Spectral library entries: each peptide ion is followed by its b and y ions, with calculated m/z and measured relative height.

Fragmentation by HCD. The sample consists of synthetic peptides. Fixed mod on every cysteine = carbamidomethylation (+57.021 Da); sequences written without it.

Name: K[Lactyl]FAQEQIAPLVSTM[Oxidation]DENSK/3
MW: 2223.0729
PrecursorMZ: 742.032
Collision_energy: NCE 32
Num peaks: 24
147.11 86 y1
234.14 13 y2
338.67 57 b5++
348.19 59 y3
348.19 59 b2
402.70 7 b6++
419.23 37 b3
459.24 14 b7++
477.23 6 y4
547.29 34 b4
570.27 11 y10++
592.26 4 y5
618.79 52 y11++
654.31 6 y12++
676.33 48 b5
739.29 23 y6
804.39 100 b6
840.34 8 y7
917.47 10 b7
927.37 78 y8
988.51 41 b8
1026.44 47 y9
1085.56 4 b9
1236.58 64 y11

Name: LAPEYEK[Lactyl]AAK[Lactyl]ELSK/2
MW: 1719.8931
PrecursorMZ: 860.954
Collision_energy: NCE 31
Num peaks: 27
147.11 18 y1
185.13 13 b2
234.14 38 y2
282.18 2 b3
347.23 21 y3
411.22 6 b4
452.23 1 b7++
476.27 20 y4
509.79 2 y8++
574.29 8 b5
655.85 8 y10++
676.39 21 y5
703.33 1 b6
747.42 32 y6
768.89 100 y12++
804.41 9 y13++
818.46 56 y7
903.45 1 b7
974.48 1 b8
1018.58 32 y8
1045.52 1 b9
1147.62 27 y9
1245.64 1 b10
1310.68 35 y10
1439.73 9 y11
1487.76 1 b12
1536.78 7 y12

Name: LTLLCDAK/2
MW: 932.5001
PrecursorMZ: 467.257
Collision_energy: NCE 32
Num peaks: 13
147.11 30 y1
215.14 48 b2
218.15 30 y2
303.65 1 y5++
328.22 4 b3
333.18 15 y3
360.19 5 y6++
410.72 1 y7++
493.21 45 y4
606.29 68 y5
716.36 1 b6
719.38 100 y6
820.42 64 y7

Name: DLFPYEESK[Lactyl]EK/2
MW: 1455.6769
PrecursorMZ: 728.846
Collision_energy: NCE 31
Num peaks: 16
147.11 12 y1
229.12 84 b2
276.16 5 y2
376.19 7 b3
476.27 8 y3
492.73 2 y7++
541.26 70 y8++
563.30 21 y4
614.79 24 y9++
692.35 18 y5
765.35 1 b6
821.39 42 y6
981.42 1 b8
984.45 37 y7
1081.50 100 y8
1228.57 6 y9

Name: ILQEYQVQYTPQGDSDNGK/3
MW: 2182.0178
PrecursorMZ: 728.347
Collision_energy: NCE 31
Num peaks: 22
147.11 14 y1
204.13 4 y2
227.18 10 b2
318.18 5 y3
355.23 12 b3
433.20 3 y4
459.20 57 y9++
484.28 7 b4
509.73 6 y10++
520.24 9 y5
591.26 2 y11++
635.26 1 y6
647.34 15 b5
692.28 28 y7
775.40 10 b6
820.34 7 y8
874.47 22 b7
917.40 100 y9
1002.53 14 b8
1018.44 7 y10
1165.59 4 b9
1181.51 5 y11

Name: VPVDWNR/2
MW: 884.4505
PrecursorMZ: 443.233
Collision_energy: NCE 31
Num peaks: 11
175.12 13 y1
197.13 46 b2
289.16 2 y2
296.20 1 b3
393.70 100 y6++
411.22 1 b4
475.24 26 y3
590.27 71 y4
689.34 53 y5
711.35 1 b6
786.39 32 y6

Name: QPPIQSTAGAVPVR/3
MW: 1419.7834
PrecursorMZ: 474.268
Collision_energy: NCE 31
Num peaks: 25
175.12 68 y1
186.12 21 y3++
226.12 2 b2
235.66 5 y4++
271.18 11 y5++
323.17 1 b3
335.21 1 y7++
371.24 100 y3
436.26 8 b4
470.31 26 y4
493.27 4 y10++
541.35 12 y5
549.82 1 y11++
564.31 11 b5
598.37 84 y6
646.87 7 y13++
651.35 1 b6
669.40 46 y7
752.39 8 b7
770.45 6 y8
823.43 2 b8
857.48 5 y9
880.45 2 b9
951.49 5 b10
985.54 1 y10